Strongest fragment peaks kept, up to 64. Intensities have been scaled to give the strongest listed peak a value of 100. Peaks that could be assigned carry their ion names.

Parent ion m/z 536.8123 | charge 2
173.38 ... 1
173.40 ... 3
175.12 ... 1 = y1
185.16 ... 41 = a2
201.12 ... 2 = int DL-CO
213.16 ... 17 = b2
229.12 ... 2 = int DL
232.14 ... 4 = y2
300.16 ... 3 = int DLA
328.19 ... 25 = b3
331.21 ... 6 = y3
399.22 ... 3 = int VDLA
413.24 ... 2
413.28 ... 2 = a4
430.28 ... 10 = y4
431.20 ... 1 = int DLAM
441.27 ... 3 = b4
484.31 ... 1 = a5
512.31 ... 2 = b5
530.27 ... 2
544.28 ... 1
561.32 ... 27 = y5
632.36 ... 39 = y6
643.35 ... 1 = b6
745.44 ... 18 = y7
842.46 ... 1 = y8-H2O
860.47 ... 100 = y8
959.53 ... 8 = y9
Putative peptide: LVDLAMVVGR
Chance of being right: 99%
Mods: none
Chemical formula: C47H85N13O13S
Matched intensity: 97%
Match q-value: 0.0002
Neutral mass: 1071.610 Da
Residues whose order the peaks leave open: none

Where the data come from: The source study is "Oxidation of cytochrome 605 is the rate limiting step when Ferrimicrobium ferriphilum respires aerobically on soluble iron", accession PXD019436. Taxon: Ferrimicrobium acidiphilum DSM 19497. Sample details: run type: fraction series; strain: DSM 19497; material: cells; fraction: basic reverse phase fraction 03. The protease here was trypsin. How were the spectra acquired? On Orbitrap Fusion, using HCD.